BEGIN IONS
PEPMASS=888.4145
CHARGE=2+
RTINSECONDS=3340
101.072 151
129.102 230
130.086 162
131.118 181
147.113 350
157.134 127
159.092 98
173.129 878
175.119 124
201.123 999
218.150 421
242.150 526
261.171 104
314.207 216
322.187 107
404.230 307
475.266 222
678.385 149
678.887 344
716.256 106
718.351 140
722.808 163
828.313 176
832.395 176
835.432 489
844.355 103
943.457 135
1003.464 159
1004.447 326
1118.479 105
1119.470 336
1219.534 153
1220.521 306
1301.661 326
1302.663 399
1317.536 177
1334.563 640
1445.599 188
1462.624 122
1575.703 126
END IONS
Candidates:
1. TVLQNTDGN(+0.98)NNEAWAK - 80%
2. TVLQN(+0.98)TDGNNNEAWAK - 10%
3. TVLQNTDGNN(+0.98)NEAWAK - 5%
Positional isomers that this scan does not fully resolve.
Protein: Lactotransferrin (LTF, P02788)
Species: Homo sapiens
Peak labels (top candidate): 147.11 -> y1, 218.15 -> y2, 404.23 -> y3, 475.27 -> y4, 718.35 -> y6, 832.40 -> y7, 1004.45 -> y9, 1119.47 -> y10, 1220.52 -> y11, 1334.56 -> y12, 1462.62 -> y13, 1575.70 -> y14, 201.12 -> b2, 314.21 -> b3, 129.10 -> y1-H2O, 130.09 -> y1-NH3, 1317.54 -> y12-NH3, 1445.60 -> y13-NH3, 722.81 -> y13-H2O 2+, 173.13 -> a2, 242.15 -> int LQ, 101.07 -> immonium Q, 159.09 -> immonium W

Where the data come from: The sample was prepared from Homo sapiens. Which fragmentation method? HCD.